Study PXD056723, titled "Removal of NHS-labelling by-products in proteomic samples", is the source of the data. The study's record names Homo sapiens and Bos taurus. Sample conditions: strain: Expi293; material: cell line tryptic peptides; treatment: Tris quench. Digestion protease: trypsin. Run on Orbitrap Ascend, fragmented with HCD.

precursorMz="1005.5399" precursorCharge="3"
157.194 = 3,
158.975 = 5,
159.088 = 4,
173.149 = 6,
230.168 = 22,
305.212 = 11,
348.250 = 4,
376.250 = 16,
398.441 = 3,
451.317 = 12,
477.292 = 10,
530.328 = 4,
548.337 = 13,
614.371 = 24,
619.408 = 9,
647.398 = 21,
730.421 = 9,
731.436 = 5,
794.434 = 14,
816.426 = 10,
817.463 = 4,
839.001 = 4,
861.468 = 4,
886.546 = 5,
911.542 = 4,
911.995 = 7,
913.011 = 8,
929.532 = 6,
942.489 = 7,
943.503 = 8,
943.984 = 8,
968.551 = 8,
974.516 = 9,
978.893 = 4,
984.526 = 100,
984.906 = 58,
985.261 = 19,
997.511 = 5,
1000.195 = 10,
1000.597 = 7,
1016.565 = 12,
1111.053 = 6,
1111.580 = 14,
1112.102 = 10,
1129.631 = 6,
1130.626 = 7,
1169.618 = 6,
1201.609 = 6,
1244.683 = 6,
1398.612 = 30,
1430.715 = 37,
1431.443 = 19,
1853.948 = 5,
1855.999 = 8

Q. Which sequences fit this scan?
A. [TMTpro]-ATAVM[Oxidation]PDGQFK[TMTpro]DISLSDYK[TMTpro] [99%]

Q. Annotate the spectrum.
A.
ion	m/z
tag ion	305.21
a1	348.25
b1	376.25
y1	451.32
b2	477.29
b3-18	530.33
b3	548.34
y2	614.37
a4	619.41
b4	647.40
b5	794.43
y4	816.43
y9(2+)	839.00
y5	929.53
b12(2+)	943.50
y6	1016.57
y7	1129.63
y7 iso1	1130.63
y8	1244.68